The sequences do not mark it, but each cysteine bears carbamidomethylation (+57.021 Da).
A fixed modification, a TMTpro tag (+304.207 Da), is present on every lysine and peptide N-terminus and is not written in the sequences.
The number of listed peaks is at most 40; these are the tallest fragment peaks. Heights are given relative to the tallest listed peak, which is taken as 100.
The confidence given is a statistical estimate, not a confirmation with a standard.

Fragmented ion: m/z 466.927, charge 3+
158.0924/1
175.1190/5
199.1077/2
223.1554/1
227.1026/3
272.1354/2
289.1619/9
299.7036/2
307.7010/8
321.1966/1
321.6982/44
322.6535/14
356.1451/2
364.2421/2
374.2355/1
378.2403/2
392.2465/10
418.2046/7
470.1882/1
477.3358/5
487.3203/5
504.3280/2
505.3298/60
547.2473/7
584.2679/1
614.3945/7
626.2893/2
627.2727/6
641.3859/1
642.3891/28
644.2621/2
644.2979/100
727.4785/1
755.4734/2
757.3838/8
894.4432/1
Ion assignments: y1-NH3 at 158.0924, y1 at 175.1190, int. PE-CO at 199.1077, int. PE at 227.1026, y2-NH3 at 272.1354, y2 at 289.1619, b3(2+) at 321.6982, y5(2+) at 322.6535, int. PEE at 356.1451, b4(2+) at 378.2403, b1 at 392.2465, y3 at 418.2046, int. PEEN at 470.1882, a2 at 477.3358, b2-H2O at 487.3203, b2 at 505.3298, y4 at 547.2473, a3 at 614.3945, y5-H2O at 626.2893, y5-NH3 at 627.2727, b3 at 642.3891, y5 at 644.2979, a4 at 727.4785, b4 at 755.4734, y6 at 757.3838, y7 at 894.4432
Match: SLHIPEENR
Assignment confidence: almost certain, 99%
Formula: C54[13C]7H100N16[15N]2O19; Calculated monoisotopic mass: 1397.7588 Da; Matched intensity: 94%; Bond coverage: 8 of 8; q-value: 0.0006; From protein: Ryanodine receptor 2 (Ryr2, E9Q401); Position in protein: 1630-1638; Organism: Mus musculus; Observed mass: 1397.759 Da; Stretches of unproven order: none

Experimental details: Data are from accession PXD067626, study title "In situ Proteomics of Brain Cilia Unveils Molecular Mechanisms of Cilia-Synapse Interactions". Biological source: Mus musculus. Recorded for this sample: extract: streptavidin-enriched biotinylated proteins; fraction: fraction 3. The proteins had been digested by trypsin. Fragmentation type: HCD.